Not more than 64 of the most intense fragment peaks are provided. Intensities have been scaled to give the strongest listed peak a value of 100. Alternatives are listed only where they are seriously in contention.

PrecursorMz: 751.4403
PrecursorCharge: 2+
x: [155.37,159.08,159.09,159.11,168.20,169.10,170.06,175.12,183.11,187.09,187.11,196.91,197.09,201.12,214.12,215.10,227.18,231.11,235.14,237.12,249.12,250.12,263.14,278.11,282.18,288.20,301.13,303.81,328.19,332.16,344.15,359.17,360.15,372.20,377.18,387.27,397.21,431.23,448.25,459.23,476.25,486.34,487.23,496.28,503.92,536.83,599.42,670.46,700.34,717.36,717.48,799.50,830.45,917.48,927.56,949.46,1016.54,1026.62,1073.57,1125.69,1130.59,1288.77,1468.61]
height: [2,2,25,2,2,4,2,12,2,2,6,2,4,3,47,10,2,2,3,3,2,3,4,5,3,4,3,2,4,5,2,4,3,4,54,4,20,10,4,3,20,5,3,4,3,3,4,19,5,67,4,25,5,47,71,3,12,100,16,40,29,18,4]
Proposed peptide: VNYVVQEAIVVIR
Chance of being right: 0.99
Next best: nothing close
Mods: none
Molecular formula: C69H116N18O19
Monoisotopic mass: 1500.8664 Da
Precursor error: -0.2 ppm
Share of listed intensity explained: 59%
Peak annotations: y1 at 175.12 | b2-NH3 at 197.09 | b2 at 214.12 | int(YV-CO) at 235.14 | int(NY-CO) at 250.12 | int(YV) at 263.14 | int(NY) at 278.11 | y2 at 288.20 | b3-H2O at 359.17 | b3-NH3 at 360.15 | b3 at 377.18 | y3 at 387.27 | a4 at 448.25 | b4-NH3 at 459.23 | b4 at 476.25 | y4 at 486.34 | y5 at 599.42 | y6 at 670.46 | y7 at 799.50 | y8 at 927.56 | b9 at 1016.54 | y9 at 1026.62 | y10 at 1125.69 | y11 at 1288.77

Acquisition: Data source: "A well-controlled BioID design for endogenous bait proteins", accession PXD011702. The biological source of the sample is Homo sapiens. The sample: strain: HCT116; material: cells; treatment: doxorubicin and biotin; dose: doxorubicin 1 µM; biotin 50 µM; time: 24 h; medium: McCoy's 5A with dialyzed FBS; extract: streptavidin enrichment of biotinylated proteins. For digestion, trypsin was used. Instrument used: Q Exactive. The peak lists were processed by MaxQuant, which moves fragments of known charge to their 1+ m/z.